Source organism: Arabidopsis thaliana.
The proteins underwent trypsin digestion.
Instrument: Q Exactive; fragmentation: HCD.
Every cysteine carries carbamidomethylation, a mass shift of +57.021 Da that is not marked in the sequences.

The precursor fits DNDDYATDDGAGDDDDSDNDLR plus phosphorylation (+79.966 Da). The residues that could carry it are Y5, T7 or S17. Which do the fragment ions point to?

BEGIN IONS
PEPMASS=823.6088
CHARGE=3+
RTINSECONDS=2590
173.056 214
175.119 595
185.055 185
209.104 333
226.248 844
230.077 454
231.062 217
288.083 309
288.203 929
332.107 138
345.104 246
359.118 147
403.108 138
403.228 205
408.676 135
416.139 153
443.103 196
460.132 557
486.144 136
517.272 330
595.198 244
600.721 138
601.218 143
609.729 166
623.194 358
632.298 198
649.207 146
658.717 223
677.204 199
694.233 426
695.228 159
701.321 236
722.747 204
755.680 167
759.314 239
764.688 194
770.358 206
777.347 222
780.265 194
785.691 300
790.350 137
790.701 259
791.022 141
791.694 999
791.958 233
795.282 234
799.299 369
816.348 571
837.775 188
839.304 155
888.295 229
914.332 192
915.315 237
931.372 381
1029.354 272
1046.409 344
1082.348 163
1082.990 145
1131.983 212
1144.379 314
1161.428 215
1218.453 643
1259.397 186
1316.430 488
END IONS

The modification resides on S17; written in full, DNDDYATDDGAGDDDDS[Phospho]DNDLR. Ion(s) y6 at 799.299, y9 at 1144.379 and y11 at 1316.430: match for S17, no match for T7. The ion evidence from b6 at 694.233, y6 at 799.299 and y11 at 1316.430 matches a modified S17 and not a modification on Y5.

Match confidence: very high
Fragment ions: [(175.119, "y1"), (288.203, "y2"), (403.228, "y3"), (517.272, "y4"), (632.298, "y5"), (799.299, "y6"), (914.332, "y7"), (1029.354, "y8"), (1144.379, "y9"), (1259.397, "y10"), (1316.430, "y11"), (658.717, "y11^2"), (722.747, "y13^2"), (780.265, "y14^2"), (837.775, "y15^2"), (888.295, "y16^2"), (230.077, "b2"), (345.104, "b3"), (460.132, "b4"), (623.194, "b5"), (694.233, "b6"), (795.282, "b7"), (1082.348, "b10"), (701.321, "y6-H3PO4"), (816.348, "y7-H3PO4"), (408.676, "y7-H3PO4^2"), (931.372, "y8-H3PO4"), (1046.409, "y9-H3PO4"), (1161.428, "y10-H3PO4"), (1218.453, "y11-H3PO4"), (609.729, "y11-H3PO4^2"), (839.304, "y16-H3PO4^2"), (443.103, "b4-NH3"), (677.204, "b6-NH3"), (595.198, "a5"), (173.056, "int(DG)"), (231.062, "int(DD)"), (288.083, "int(DDG)"), (332.107, "int(TDD)"), (359.118, "int(DDGA)"), (403.108, "int(GDDD)")]